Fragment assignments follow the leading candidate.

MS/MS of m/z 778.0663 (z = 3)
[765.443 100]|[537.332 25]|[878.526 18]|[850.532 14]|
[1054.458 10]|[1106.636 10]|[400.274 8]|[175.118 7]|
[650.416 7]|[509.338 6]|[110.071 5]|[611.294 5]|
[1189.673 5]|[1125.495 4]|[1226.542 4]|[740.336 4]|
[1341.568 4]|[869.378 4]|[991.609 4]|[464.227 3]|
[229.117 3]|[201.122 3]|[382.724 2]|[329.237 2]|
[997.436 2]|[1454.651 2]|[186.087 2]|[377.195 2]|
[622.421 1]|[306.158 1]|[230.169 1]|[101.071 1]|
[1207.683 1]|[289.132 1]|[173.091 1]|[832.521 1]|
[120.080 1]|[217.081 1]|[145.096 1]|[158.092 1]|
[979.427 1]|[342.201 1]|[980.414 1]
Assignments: 175.118 y1 +R, 306.158 y2 +M, 377.195 y3 +A, 464.227 y4 +S, 611.294 y5 +F, 740.336 y6 +E, 869.378 y7 +E, 997.436 y8 +Q, 1054.458 y9 +G, 1125.495 y10 +A, 1226.542 y11 +T, 1341.568 y12 +D, 1454.651 y13 +L, 329.237 b1 +(tmt)-V, 400.274 b2 +A, 537.332 b3 +H, 650.416 b4 +L, 765.443 b5 +D, 878.526 b6 +I, 991.609 b7 +L, 1106.636 b8 +D, 1207.683 b9 +T, 158.092 y1-NH3, 289.132 y2-NH3, 979.427 y8-H2O, 980.414 y8-NH3, 1189.673 b9-H2O, 509.338 a3, 622.421 a4, 850.532 a6, 145.096 internal TA-CO, 173.091 internal TA, 186.087 internal GQ, 201.122 internal LD-CO, 217.081 internal DT, 229.117 internal LD, 342.201 internal LDI, 101.071 Imm-Q, 110.071 Imm-H, 120.080 Imm-F, 230.169 tag ion
Proposed sequence: (tmt)-VAHLDILDTAGQEEFSAMR
Confidence: 99%
Modifications: a TMT 6/10/11-plex tag on the N-terminus; Formula: C98[13C]4H163N26[15N]O33S; Calculated monoisotopic mass: 2331.1732 Da; Bonds covered: 18 of 18; Protein's organism: Nematostella vectensis; Measured neutral mass: 2331.177 Da; Order not shown by the fragments: none

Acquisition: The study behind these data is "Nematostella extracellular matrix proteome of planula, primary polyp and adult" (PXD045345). Biological source: Nematostella vectensis. Sample details: material: decellularized mesoglea (extracellular matrix). Proteolytic enzyme: trypsin. Instrument for these spectra: Q Exactive.